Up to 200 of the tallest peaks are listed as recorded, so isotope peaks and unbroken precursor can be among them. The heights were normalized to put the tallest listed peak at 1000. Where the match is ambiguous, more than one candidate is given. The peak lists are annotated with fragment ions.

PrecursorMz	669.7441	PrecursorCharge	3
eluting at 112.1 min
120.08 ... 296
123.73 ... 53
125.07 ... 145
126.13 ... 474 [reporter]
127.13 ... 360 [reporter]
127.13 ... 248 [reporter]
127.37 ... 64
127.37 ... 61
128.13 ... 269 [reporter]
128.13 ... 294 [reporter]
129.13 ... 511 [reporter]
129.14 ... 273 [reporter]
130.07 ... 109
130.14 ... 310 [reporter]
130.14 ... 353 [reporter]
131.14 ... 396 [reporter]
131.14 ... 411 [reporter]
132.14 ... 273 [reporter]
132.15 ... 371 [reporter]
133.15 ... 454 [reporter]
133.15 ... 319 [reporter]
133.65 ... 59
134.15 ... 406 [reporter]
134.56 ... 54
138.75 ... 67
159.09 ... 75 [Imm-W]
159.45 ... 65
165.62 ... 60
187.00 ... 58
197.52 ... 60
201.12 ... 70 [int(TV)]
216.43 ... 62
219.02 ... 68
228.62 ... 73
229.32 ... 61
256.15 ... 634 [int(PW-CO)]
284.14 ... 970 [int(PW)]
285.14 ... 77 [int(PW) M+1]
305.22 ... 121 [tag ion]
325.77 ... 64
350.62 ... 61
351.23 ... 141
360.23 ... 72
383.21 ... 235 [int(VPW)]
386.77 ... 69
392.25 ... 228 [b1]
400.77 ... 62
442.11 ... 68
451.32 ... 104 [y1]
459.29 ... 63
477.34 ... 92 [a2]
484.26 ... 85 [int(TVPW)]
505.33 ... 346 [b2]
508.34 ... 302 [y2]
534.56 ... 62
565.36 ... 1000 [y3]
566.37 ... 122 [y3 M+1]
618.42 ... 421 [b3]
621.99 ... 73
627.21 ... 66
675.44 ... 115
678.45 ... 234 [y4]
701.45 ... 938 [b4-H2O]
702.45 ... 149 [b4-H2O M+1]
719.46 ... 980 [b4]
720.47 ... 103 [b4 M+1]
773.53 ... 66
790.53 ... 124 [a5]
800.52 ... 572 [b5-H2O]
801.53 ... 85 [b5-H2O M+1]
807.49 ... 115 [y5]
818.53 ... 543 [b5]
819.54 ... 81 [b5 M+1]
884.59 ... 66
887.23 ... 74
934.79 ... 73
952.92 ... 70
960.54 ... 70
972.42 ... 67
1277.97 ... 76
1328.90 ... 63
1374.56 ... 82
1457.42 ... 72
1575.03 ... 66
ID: [+304.2071]-SILTVPWVELGGK[+304.2071], confident
Molecular formula: C82[13C]14H157N17[15N]4O24; Calculated mass: 2006.2061 Da; Precursor error: +2.2 ppm; Explained intensity: 82%; Bonds covered: 10 of 12; Order not fixed by the main ion series: P6-V8

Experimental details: The sample was obtained from Rattus norvegicus. Conditions of this sample: material: whole brain. Proteins were subjected to digestion with trypsin. Instrument: Orbitrap Fusion; fragmentation: HCD.